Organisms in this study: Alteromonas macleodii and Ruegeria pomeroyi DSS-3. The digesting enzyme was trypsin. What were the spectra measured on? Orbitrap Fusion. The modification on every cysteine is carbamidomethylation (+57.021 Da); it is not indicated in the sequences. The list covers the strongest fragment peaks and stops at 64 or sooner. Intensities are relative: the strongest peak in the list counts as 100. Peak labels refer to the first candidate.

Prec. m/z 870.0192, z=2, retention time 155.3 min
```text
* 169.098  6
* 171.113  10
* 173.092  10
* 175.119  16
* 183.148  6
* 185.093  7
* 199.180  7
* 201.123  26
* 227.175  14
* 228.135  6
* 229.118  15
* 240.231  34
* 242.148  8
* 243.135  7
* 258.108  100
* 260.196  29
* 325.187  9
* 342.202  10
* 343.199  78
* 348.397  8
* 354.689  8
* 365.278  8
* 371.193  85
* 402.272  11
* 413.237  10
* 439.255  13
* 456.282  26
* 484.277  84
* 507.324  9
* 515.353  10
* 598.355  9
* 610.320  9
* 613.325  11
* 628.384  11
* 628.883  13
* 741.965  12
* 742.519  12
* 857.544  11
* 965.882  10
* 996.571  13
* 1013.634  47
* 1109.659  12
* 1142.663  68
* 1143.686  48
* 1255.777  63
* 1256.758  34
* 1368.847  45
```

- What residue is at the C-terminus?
  K, that is, lysine.

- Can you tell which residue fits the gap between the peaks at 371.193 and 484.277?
  Delta = 113.084; match: leucine or isoleucine (L/I) (residue mass 113.084).

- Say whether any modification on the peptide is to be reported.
  No modifications to list.

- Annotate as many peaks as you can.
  {"y2 +LK": 260.196, "y4 +AA": 402.272, "y5 +L": 515.353, "y7 +KV": 742.519, "y8 +D": 857.544, "y10 +GV": 1013.634, "y10(2+)": 507.324, "y12(2+) +LE": 628.384, "y13 +L": 1368.847, "b3 +AAD": 258.108, "b4 +I": 371.193, "b5 +L": 484.277, "a4": 343.199, "a5": 456.282, "int(IL-28)": 199.180, "int(DI-28)": 201.123, "int(IL)": 227.175, "int(DI)": 229.118, "int(LE)": 243.135, "int(DIL)": 342.202, "int(ADIL)": 413.237, "y12(2+) iso1": 628.883}

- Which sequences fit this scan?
  1) AADILLEGVDKVLAALK [secure, 99%]

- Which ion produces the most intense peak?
  The ion b3 gives the peak at m/z 258.108; it corresponds to the first 3 residues (AAD), charge 1+.

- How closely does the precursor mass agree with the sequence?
  The m/z calculates to 870.0193, so the error is -0.1 ppm.

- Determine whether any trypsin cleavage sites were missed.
  Number missed: 1, directly after K11.

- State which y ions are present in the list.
  y2, y4, y5, y7, y8, y10, y12 and y13.